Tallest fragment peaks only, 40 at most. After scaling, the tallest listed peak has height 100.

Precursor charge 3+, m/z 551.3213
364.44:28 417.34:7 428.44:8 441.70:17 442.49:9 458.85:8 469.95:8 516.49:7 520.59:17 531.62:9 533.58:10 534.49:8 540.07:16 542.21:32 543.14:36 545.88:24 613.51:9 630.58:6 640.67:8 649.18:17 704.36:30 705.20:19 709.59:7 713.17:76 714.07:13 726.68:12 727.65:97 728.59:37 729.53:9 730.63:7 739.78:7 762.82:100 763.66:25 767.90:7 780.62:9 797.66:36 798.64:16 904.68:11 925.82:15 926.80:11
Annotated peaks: 417.34 y3, 516.49 y4, 630.58 y5, 727.65 y6, 428.44 y7^2, 520.59 y9^2, 649.18 y11^2, 713.17 y12^2, 762.82 y13^2, 613.51 b5, 726.68 b6, 797.66 b7, 925.82 b8, 739.78 b13^2, 780.62 b7-NH3, 728.59 y6+i, 798.64 b7+i
Plausible peptides:
1. KVQQELAKPNVLER	99%
Modifications: none | Monoisotopic mass: 1650.9417 Da | Precursor mass error: +0.2 ppm | Share of listed intensity explained: 58% | Cleavages seen: 11 of 13 | Neutral mass: 1650.942 Da | Order not shown by the fragments: Q4-E5, L12-E13

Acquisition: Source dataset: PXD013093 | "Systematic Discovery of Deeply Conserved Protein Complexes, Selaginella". Sample: Selaginella moellendorffii. Experimental condition: run type: fraction series; material: green tissue; extract: native protein extract, size exclusion chromatography; fraction: SEC fraction 23. Digestion protease: trypsin. Acquisition was done on Orbitrap Fusion Lumos. Fragments were measured at unit resolution, so match them within 0.5 m/z.